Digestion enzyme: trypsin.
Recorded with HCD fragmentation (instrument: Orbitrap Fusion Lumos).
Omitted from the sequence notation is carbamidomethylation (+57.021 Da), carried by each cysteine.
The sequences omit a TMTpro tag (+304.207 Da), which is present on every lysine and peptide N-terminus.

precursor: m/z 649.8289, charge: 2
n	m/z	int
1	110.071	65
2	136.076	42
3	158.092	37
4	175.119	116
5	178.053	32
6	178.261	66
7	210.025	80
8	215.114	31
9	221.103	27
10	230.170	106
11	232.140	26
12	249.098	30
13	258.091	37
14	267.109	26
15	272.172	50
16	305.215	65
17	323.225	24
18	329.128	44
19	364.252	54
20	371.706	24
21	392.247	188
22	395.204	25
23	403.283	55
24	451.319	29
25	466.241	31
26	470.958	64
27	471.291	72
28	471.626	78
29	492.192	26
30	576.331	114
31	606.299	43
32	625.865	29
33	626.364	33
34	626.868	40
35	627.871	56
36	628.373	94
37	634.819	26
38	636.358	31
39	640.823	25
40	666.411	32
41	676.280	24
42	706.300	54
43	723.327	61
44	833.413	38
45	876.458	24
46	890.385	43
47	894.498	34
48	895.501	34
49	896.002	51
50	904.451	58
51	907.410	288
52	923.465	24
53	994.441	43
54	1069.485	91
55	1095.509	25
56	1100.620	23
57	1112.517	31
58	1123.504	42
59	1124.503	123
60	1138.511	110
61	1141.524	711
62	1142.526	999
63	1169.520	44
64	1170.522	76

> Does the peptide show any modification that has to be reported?
No, nothing to report.

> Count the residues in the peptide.
Length: 9 residues.

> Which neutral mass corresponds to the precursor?
(m/z − 1.00728) × 2 = 1297.643 Da.

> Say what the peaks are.
136.076: Imm-Y, 158.092: y1-NH3, 175.119: y1, 215.114: y2-NH3, 232.140: y2, 305.215: tag ion, 329.128: internal-PCA, 364.252: a1, 392.247: b1, 395.204: y3, 466.241: y4, 471.291: b2-H2O, 492.192: internal-PCAY, 576.331: b3, 640.823: prec-H2O++, 676.280: internal-PSPCAY, 706.300: y6-NH3, 723.327: y6, 833.413: b5, 876.458: a6, 890.385: y8-NH3, 904.451: b6, 907.410: y8

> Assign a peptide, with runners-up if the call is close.
SPSPCAYGR
Certainty: 99%
Alternative assignments: none in contention

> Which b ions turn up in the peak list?
b1, b3, b5 and b6.

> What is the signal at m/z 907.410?
You are looking at y8 at m/z 907.410, which corresponds to the last 8 residues (PSPCAYGR), charge 1+.

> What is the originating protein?
Latent-transforming growth factor beta-binding protein 4 (Ltbp4, Q8K4G1), residues 802 to 810.